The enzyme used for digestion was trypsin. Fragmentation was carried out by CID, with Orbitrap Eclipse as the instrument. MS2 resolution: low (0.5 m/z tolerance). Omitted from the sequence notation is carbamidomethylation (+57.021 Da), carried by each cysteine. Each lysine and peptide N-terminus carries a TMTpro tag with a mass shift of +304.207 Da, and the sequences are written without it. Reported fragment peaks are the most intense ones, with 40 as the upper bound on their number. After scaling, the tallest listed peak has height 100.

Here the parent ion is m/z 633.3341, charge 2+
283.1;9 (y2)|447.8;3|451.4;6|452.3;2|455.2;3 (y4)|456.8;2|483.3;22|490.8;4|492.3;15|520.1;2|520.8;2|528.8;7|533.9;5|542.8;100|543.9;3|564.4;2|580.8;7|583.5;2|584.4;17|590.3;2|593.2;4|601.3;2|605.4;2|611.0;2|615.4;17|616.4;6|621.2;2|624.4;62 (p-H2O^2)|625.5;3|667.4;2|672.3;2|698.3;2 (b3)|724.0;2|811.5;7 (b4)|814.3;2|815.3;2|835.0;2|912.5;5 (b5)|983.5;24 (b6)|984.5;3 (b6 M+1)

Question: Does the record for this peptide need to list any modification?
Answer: None.

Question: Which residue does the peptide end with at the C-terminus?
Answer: It is tyrosine (Y).

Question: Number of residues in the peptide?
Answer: Its length is 8 residues.

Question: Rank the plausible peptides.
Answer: {"YTEITATY": "secure, 98%"}